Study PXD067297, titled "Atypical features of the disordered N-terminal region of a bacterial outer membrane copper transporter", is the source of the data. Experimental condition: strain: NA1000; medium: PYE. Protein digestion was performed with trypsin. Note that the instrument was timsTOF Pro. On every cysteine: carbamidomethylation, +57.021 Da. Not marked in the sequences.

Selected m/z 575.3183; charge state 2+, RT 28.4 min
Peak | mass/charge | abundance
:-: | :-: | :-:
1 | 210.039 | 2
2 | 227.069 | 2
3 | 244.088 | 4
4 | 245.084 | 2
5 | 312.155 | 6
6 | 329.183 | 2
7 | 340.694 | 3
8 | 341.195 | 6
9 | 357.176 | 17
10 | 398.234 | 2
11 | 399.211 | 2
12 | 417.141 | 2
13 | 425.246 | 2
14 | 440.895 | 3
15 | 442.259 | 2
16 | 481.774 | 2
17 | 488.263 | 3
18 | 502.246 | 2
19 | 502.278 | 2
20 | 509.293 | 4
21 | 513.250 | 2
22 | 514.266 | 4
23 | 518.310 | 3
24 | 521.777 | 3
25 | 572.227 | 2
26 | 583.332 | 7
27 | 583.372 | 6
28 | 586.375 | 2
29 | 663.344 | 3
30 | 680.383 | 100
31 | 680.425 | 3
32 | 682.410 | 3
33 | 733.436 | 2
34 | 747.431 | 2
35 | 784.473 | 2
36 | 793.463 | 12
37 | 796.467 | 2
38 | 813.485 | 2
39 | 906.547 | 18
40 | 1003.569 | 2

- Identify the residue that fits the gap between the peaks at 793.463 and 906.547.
  For a gap of 113.084, the match is leucine or isoleucine (L/I), with residue mass 113.084.

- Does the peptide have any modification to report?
  No, none.

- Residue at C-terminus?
  R = arginine.

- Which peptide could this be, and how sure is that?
  DQILPALSHR
Certainty: 99%

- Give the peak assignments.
  227.069 b2-NH3 | 244.088 b2 | 329.183 a3 | 340.694 y6^2 | 357.176 b3 | 399.211 y3 | 488.263 b9^2 | 509.293 y9-NH3^2 | 583.332 y5 | 663.344 y6-NH3 | 680.383 y6 | 793.463 y7 | 906.547 y8

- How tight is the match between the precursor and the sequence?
  The computed m/z is 575.3224; the error is therefore -7.1 ppm.

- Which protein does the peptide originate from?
  protein-glutamate O-methyltransferase (CCNA_03586, A0A0H3CBZ1), residues 87 to 96.

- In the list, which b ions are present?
  b2, b3 and b9.

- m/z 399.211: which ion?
  m/z 399.211 is due to y3, that is, the last 3 residues (SHR), charge 1+.